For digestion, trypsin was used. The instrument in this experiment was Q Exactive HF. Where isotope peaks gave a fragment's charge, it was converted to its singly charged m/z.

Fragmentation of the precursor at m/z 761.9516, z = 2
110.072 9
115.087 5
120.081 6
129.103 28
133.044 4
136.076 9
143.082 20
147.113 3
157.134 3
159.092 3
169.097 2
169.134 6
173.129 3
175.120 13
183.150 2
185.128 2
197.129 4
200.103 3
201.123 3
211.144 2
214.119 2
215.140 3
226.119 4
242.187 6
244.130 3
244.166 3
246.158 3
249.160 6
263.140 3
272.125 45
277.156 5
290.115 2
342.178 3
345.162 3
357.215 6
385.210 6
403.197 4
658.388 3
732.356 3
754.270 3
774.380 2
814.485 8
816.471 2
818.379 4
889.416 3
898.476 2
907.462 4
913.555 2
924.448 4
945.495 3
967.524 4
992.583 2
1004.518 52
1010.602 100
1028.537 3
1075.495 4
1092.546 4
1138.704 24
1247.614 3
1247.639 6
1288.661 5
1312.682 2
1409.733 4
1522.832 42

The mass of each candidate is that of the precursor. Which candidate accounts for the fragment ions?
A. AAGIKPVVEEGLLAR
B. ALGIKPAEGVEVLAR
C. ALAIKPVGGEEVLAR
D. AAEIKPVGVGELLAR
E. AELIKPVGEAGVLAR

D fits best. The matched b and y ions number 5 for A, 3 for B, 3 for C, 10 for D and 2 for E.

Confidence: 0.99
Peak identities: a2 at 115.087; b2 at 143.082; int(LA-28) at 157.134; int(PV-28) at 169.134; y1 at 175.120; int(LA) at 185.128; int(PV) at 197.129; int(GVG) at 214.119; int(IK) at 242.187; a3 at 244.130; y2 at 246.158; b3 at 272.125; a4 at 357.215; b4 at 385.210; y6 at 658.388; y8 at 814.485; y9 at 913.555; y10-18 at 992.583; y10 at 1010.602; y11 at 1138.704